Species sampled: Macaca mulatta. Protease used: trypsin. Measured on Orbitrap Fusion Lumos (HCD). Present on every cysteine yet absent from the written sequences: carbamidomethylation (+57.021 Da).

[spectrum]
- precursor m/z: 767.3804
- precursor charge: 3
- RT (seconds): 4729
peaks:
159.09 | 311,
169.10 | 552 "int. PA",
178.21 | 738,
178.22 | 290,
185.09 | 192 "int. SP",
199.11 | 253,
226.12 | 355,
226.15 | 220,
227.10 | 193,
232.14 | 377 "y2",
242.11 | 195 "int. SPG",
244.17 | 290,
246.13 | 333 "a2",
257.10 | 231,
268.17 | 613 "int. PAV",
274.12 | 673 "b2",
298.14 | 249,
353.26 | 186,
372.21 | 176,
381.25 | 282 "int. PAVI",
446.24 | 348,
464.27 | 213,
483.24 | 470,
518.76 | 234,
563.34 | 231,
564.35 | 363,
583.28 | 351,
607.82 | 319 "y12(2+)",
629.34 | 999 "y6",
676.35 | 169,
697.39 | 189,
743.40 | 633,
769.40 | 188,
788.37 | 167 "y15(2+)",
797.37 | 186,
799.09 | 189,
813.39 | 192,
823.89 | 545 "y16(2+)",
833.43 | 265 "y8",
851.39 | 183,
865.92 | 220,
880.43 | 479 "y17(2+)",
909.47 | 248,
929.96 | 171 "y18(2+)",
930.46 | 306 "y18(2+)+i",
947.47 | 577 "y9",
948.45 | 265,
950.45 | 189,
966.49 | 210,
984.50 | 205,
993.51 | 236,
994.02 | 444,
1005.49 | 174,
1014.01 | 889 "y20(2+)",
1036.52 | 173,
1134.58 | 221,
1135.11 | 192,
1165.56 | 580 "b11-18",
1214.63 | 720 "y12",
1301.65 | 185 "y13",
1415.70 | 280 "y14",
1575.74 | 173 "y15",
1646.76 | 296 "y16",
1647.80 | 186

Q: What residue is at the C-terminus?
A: That is arginine (R).

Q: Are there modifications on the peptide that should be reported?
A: No, none to report.

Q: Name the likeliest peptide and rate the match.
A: ICPAVIACNSPGINGFPGKDGR
Assignment confidence: 99%
Competing matches: -